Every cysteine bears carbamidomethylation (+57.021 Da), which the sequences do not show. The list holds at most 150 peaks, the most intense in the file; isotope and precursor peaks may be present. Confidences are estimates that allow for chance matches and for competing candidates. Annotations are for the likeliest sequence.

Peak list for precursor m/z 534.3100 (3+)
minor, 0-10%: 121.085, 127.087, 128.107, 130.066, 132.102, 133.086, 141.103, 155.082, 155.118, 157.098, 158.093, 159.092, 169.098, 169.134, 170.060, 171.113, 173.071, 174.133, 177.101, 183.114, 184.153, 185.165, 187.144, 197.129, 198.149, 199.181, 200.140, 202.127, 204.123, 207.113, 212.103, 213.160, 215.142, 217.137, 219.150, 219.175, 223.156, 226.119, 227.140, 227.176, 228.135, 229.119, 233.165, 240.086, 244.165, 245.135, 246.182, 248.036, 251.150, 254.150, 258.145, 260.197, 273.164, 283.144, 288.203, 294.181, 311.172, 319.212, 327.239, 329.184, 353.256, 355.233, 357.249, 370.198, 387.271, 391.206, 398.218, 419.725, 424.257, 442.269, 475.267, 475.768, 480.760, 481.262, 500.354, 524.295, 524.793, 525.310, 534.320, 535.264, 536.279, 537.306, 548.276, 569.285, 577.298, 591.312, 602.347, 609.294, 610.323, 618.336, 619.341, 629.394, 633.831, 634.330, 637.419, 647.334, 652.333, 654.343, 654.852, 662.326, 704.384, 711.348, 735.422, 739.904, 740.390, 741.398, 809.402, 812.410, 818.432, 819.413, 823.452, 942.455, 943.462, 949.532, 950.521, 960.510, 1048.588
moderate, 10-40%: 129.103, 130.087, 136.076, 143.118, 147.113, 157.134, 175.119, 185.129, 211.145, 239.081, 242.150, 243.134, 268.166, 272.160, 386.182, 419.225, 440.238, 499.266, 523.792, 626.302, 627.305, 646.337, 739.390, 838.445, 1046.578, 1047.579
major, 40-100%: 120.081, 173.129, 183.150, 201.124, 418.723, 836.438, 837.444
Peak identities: 175.119 = y1 +R | 440.238 = y4 +HAG | 569.285 = y5 +E | 626.302 = y6 +G | 739.390 = y7 +L | 370.198 = y7++ | 836.438 = y8 +P | 418.723 = y8++ | 949.532 = y9 +L | 475.267 = y9++ | 1046.578 = y10 +P | 523.792 = y10++ | 201.124 = b2 +SL | 272.160 = b3 +A | 442.269 = b5 +LG | 158.093 = y1-NH3 | 818.432 = y8-H2O | 819.413 = y8-NH3 | 183.114 = b2-H2O | 254.150 = b3-H2O | 424.257 = b5-H2O | 173.129 = a2 | 244.165 = a3 | 143.118 = int LG-CO | 157.134 = int LA-CO | 171.113 = int LG | 183.150 = int LP-CO | 185.129 = int LA | 211.145 = int LP | 242.150 = int ALG | 268.166 = int GLP | 355.233 = int LALG | 174.133 = a2 isotope | 184.153 = int LP-CO isotope | 202.127 = b2 isotope | 273.164 = b3 isotope | 419.225 = y8++ isotope | 419.725 = y8++ 2nd isotope | 475.768 = y9++ isotope | 524.295 = y10++ isotope | 524.793 = y10++ 2nd isotope | 627.305 = y6 isotope | 740.390 = y7 isotope | 741.398 = y7 2nd isotope | 837.444 = y8 isotope | 838.445 = y8 2nd isotope | 1047.579 = y10 isotope | 1048.588 = y10 2nd isotope
Proposed sequence: SLALGLPLPLGEHAGR (prob. 0.99)
Modifications: none
Calculated monoisotopic mass: 1599.9097 Da
Error: -0.9 ppm
Backbone bonds with an ion: 11 of 15
From protein: Enhancer of mRNA-decapping protein 3 (EDC3, Q96F86)
Protein's organism: Homo sapiens
Neutral mass: 1599.908 Da
Order not shown by the fragments: S1-L2, L4-G5, H13-G15

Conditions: This sample is of Homo sapiens origin. The experiment used HCD for fragmentation.